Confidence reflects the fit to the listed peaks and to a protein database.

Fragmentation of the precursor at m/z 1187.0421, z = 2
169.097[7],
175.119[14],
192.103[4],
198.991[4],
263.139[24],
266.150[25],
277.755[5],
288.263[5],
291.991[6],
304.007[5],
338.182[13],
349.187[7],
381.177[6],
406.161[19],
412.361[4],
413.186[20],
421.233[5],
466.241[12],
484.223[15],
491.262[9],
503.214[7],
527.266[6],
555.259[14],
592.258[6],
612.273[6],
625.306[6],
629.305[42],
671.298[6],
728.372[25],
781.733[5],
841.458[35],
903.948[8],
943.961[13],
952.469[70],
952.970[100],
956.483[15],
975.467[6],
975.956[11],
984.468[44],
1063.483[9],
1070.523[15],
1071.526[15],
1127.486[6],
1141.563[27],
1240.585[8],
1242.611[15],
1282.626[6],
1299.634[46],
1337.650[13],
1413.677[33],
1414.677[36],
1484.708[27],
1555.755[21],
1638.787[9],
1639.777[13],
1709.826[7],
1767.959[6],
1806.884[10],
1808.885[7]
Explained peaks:
175.119  y1
338.182  y2
466.241  y3
629.305  y4
728.372  y5
841.458  y6
956.483  y7
1070.523  y8
1141.563  y9
1242.611  y10
1299.634  y11
1413.677  y12
1484.708  y13
1555.755  y14
984.468  y18^2
406.161  b3
503.214  b4
671.298  b6
612.273  y4-NH3
1638.787  y15-CH4SO
1709.826  y16-CH4SO
1806.884  y17-CH4SO
952.469  y18-CH4SO^2
975.467  y18-H2O^2
975.956  y18-NH3^2
263.139  a2
169.097  int PA
266.150  int PPA
381.177  int DPPA
413.186  int PPAM(+15.99)
484.223  int PPAM(+15.99)A
555.259  int PPAM(+15.99)AA
952.970  y18-CH4SO^2+i
1071.526  y8+i
1414.677  y12+i
1639.777  y15-CH4SO+i
Peptide matches:
- (+26.02)-TYDPPAM(+15.99)AANGTANDIVYQYR (85%)
Mods: an acetaldehyde adduct on the N-terminus and oxidation on M7; Precursor mass error: -2.0 ppm; Bond coverage: 17 of 20; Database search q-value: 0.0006; Precursor neutral mass: 2372.070 Da

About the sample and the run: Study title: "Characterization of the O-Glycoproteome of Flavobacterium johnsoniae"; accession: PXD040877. Material from Flavobacterium johnsoniae UW101 was analysed. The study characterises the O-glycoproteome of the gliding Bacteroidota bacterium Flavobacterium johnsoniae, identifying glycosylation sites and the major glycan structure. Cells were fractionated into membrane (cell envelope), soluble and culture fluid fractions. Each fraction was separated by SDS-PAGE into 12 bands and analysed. Experimental condition: strain: UW101; extract: SDS-PAGE gel bands, trypsin digest. Digest: trypsin. Note that the instrument was Orbitrap Fusion Lumos.